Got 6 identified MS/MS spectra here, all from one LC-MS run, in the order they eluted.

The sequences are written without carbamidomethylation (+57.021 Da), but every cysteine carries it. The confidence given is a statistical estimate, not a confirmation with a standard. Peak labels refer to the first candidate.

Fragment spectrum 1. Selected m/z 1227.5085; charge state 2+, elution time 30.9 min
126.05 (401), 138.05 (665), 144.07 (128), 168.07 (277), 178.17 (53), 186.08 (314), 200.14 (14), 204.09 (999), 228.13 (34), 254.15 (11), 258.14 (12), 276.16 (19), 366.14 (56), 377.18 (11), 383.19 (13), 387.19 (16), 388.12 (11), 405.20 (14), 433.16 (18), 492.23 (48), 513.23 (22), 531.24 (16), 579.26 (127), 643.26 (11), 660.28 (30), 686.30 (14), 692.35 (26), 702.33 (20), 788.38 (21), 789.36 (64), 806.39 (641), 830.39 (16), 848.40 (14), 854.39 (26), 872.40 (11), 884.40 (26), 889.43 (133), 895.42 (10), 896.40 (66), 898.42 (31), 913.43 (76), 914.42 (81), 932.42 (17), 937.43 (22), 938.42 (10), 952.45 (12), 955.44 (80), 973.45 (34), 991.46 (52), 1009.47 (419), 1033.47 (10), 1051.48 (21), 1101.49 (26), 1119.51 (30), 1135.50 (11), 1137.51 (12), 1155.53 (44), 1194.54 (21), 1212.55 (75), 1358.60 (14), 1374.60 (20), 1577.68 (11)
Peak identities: 276.16 = y2 +EK, 405.20 = y3 +E, 492.23 = y4 +S, 579.26 = y5 +S, 692.35 = y6 +I, 228.13 = b2 +NI, 531.24 = b5 +SSE, 660.28 = b6 +E, 258.14 = y2-H2O, 387.19 = y3-H2O, 513.23 = b5-H2O, 643.26 = b6-NH3, 200.14 = a2, 138.05 = ox HexNAc fragment, 144.07 = ox HexNAc fragment, 168.07 = ox HexNAc-2H2O, 186.08 = ox HexNAc-H2O, 204.09 = ox HexNAc, 366.14 = ox HexHexNAc, 806.39 = Y0, 1009.47 = Y1, 1155.53 = Y1+Fuc, 1212.55 = Y2, 1358.60 = Y2+Fuc, 1374.60 = Y3, 433.16 = int SSEE
Peptide call: N(+1647.61)ISSEEK [0.90]

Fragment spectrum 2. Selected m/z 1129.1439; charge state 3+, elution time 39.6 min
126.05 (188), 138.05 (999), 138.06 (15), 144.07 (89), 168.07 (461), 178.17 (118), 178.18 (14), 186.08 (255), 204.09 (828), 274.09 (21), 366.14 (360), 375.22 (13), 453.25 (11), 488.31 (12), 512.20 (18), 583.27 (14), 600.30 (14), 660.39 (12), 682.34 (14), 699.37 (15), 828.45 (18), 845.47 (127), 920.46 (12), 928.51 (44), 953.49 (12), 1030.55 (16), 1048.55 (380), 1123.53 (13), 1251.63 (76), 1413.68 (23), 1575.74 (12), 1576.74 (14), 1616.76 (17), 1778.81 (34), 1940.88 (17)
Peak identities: 375.22 = y3 +EVK, 488.31 = y4 +I, 660.39 = y6 +AT, 600.30 = b6, 699.37 = b7 +V, 453.25 = b5-H2O, 583.27 = b6-NH3, 682.34 = b7-NH3, 138.05 = ox HexNAc fragment, 144.07 = ox HexNAc fragment, 168.07 = ox HexNAc-2H2O, 186.08 = ox HexNAc-H2O, 204.09 = ox HexNAc, 366.14 = ox HexHexNAc, 512.20 = ox HexHexNAcFuc, 845.47 = Y0, 1048.55 = Y1, 1251.63 = Y2, 1413.68 = Y3, 1575.74 = Y4, 1576.74 = Y4 isotope
Peptide call: AN(+2539.93)ATIEVK [0.90]

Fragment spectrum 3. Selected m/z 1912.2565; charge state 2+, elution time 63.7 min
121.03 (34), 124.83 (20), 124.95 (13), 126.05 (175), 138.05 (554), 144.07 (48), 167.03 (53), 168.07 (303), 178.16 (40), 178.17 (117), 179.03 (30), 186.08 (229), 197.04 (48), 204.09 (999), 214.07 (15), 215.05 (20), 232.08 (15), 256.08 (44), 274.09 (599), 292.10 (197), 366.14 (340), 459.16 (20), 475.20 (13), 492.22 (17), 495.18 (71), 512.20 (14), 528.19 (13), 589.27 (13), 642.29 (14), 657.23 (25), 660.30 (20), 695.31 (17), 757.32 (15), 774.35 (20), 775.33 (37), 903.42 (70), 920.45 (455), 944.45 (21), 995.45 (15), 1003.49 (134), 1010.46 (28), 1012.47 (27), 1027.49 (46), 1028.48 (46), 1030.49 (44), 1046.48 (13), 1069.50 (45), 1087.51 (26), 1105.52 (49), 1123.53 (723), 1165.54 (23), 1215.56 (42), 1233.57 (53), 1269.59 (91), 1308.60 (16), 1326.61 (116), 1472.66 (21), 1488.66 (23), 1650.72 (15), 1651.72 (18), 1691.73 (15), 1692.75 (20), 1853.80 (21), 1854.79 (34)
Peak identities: 492.22 = y4, 589.27 = b5, 660.30 = b6 +A, 774.35 = b7 +N, 475.20 = y4-NH3, 642.29 = b6-H2O, 757.32 = b7-NH3, 138.05 = ox HexNAc fragment, 144.07 = ox HexNAc fragment, 168.07 = ox HexNAc-2H2O, 186.08 = ox HexNAc-H2O, 204.09 = ox HexNAc, 274.09 = ox NeuAc-H2O, 292.10 = ox NeuAc, 366.14 = ox HexHexNAc, 512.20 = ox HexHexNAcFuc, 528.19 = ox Hex2HexNAc, 657.23 = ox HexHexNAcNeuAc, 920.45 = Y0, 1123.53 = Y1, 1269.59 = Y1+Fuc, 1326.61 = Y2, 1472.66 = Y2+Fuc, 1488.66 = Y3, 1650.72 = Y4, 1651.72 = Y4 isotope
Peptide call: LSVECANK plus an N-glycan near 2903 Da; its composition is open [0.90]

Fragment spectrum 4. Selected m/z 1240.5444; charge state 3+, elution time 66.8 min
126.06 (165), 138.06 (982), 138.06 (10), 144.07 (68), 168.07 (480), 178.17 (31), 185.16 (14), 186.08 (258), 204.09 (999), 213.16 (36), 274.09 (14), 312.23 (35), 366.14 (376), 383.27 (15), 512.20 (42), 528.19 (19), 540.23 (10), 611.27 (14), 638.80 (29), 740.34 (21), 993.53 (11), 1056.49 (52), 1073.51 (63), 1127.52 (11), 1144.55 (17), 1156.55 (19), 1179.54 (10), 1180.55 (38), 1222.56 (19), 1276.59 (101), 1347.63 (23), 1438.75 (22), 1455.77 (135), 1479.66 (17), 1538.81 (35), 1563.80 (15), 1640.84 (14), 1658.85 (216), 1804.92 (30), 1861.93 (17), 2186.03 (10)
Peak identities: 1073.51 = y10, 1144.55 = y11 +A, 213.16 = b2 +VL, 312.23 = b3 +V, 383.27 = b4 +A, 993.53 = b10, 1056.49 = y10-NH3, 1127.52 = y11-NH3, 185.16 = a2, 138.06 = ox HexNAc fragment, 144.07 = ox HexNAc fragment, 168.07 = ox HexNAc-2H2O, 186.08 = ox HexNAc-H2O, 204.09 = ox HexNAc, 366.14 = ox HexHexNAc, 512.20 = ox HexHexNAcFuc, 528.19 = ox Hex2HexNAc, 1455.77 = Y0, 1658.85 = Y1, 1804.92 = Y1+Fuc, 1861.93 = Y2, 2186.03 = Y4, 540.23 = int PPSEE, 611.27 = int PPSEEA
Peptide call: VLVAPPSEEANTTK carrying about 2264 Da of N-glycan of unsettled composition [0.90]

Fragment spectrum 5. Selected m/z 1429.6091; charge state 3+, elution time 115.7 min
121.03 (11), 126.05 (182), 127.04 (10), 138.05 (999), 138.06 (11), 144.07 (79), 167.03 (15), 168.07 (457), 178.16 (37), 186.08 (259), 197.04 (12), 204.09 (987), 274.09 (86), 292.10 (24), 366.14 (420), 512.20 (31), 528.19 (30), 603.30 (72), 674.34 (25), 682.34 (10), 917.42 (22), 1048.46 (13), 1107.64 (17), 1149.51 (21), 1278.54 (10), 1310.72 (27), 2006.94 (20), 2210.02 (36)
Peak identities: 603.30 = y5, 674.34 = y6 +A, 917.42 = y8 +NE, 1048.46 = y9 +M, 1149.51 = y10 +T, 1278.54 = y11 +E, 138.05 = ox HexNAc fragment, 144.07 = ox HexNAc fragment, 168.07 = ox HexNAc-2H2O, 186.08 = ox HexNAc-H2O, 204.09 = ox HexNAc, 366.14 = ox HexHexNAc, 512.20 = ox HexHexNAcFuc, 528.19 = ox Hex2HexNAc, 2006.94 = Y0, 2210.02 = Y1
Peptide call: AVISMLNETMNEAPEETK, glycosylated (about 2280 Da of glycan, composition uncertain) [0.90]

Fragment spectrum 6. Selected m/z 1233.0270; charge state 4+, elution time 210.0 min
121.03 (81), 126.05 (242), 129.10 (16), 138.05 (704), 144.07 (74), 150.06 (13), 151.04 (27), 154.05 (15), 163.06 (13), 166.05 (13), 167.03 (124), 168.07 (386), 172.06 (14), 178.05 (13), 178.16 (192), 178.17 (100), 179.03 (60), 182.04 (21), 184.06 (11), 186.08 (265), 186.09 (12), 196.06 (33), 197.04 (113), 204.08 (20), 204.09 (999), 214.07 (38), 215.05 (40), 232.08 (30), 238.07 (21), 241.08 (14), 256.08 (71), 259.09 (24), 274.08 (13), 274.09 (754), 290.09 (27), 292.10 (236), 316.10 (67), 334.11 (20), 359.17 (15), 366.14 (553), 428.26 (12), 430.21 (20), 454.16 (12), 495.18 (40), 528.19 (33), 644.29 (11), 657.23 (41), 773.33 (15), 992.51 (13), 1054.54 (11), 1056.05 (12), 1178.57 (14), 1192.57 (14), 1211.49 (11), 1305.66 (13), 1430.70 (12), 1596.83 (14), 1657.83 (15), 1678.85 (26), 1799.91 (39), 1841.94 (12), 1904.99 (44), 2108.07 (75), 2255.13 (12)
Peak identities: 359.17 = b3 +LMN, 430.21 = b4 +A, 1430.70 = b12, 1657.83 = b14 +NI, 129.10 = y1-H2O, 138.05 = ox HexNAc fragment, 144.07 = ox HexNAc fragment, 168.07 = ox HexNAc-2H2O, 186.08 = ox HexNAc-H2O, 204.09 = ox HexNAc, 274.09 = ox NeuAc-H2O, 292.10 = ox NeuAc, 366.14 = ox HexHexNAc, 528.19 = ox Hex2HexNAc, 657.23 = ox HexHexNAcNeuAc, 1054.54 = Y1 2+, 1904.99 = Y0, 2108.07 = Y1, 186.09 = int NA
Peptide call: LMNAPLYLAEWQNITK, glycosylated (about 3024 Da of glycan, composition uncertain) [0.90]

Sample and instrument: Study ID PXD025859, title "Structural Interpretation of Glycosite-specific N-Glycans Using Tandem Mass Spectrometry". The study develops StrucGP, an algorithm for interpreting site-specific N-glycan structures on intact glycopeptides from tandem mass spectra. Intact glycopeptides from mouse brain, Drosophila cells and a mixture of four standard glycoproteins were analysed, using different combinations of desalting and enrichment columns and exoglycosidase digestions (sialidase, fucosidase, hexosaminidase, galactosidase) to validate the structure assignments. Sample conditions: organism: Mus musculus; material: brain; treatment: untreated; extract: C18 desalting, MAX then HILIC glycopeptide enrichment. Proteins were proteolysed with trypsin. These are HCD spectra acquired on Orbitrap Fusion Lumos.